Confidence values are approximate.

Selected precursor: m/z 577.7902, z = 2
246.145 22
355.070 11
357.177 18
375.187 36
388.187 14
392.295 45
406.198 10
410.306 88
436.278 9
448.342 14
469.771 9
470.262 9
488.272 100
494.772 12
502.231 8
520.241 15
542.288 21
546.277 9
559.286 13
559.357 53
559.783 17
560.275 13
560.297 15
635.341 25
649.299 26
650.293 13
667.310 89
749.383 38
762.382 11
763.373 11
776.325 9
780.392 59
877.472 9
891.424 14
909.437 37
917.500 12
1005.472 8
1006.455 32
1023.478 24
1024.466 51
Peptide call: EYINFLENL
Probability: 99%
Modifications: none
Bond coverage: 6 of 8
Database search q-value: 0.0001
From protein: Probable ATP-dependent RNA helicase DDX60-like (DDX60L, Q5H9U9)
Protein positions: 1184-1192
Organism: Homo sapiens
Measured neutral mass: 1153.566 Da
Stretches of unproven order: E1-I3
Ion assignments:
y2	246.145
y3-H2O	357.177
y3	375.187
b3-H2O	388.187
b3	406.198
y4-H2O	470.262
y4	488.272
b4-H2O	502.231
b4	520.241
y5	635.341
b5-H2O	649.299
b5	667.310
y6	749.383
b6-H2O	762.382
b6-NH3	763.373
b6	780.392
b7-H2O	891.424
b7	909.437
b8-H2O	1005.472
b8-NH3	1006.455
b8	1023.478

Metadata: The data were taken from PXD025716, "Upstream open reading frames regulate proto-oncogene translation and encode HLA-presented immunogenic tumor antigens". The sample is from Homo sapiens. The workflow contained no protease digestion step. MS2 fragmentation method: CID.